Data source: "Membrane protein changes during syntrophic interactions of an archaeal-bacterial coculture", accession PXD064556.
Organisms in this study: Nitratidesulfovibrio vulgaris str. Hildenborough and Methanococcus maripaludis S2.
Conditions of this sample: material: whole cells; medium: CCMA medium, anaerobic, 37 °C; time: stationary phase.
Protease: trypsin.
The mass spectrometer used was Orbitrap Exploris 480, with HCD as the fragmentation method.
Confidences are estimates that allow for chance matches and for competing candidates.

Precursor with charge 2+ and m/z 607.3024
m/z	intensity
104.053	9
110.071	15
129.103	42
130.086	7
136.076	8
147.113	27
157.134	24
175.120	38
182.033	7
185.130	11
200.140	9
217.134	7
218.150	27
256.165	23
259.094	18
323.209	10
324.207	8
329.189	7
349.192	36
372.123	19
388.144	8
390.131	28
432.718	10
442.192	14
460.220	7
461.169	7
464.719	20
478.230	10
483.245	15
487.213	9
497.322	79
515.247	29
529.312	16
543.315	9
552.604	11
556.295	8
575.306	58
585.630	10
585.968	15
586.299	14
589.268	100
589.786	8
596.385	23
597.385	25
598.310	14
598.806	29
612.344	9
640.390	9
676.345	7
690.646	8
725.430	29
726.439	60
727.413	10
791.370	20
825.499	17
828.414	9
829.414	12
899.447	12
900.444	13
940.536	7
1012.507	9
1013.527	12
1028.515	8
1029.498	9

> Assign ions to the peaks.
y1 +R (175.120) | y5 (529.312) | y6 +M(+15.99) (676.345) | y7 +D (791.370) | y8^2+ +H (464.719) | y9 +T (1029.498) | y9^2+ (515.247) | b2 +AI (185.130) | y9-CH4SO^2+ (483.245) | a2 (157.134) | p-CH4SO^2+ (575.306) | p-H2O^2+ (598.310) | immonium M (104.053) | immonium H (110.071)

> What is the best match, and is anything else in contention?
AITHDM(+15.99)PGVTR (prob. 0.90)

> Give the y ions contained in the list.
y1, y5, y6, y7, y8 and y9.

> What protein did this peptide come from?
GTPase Der (der, Q725L9, Nitratidesulfovibrio vulgaris), residues 28 to 38.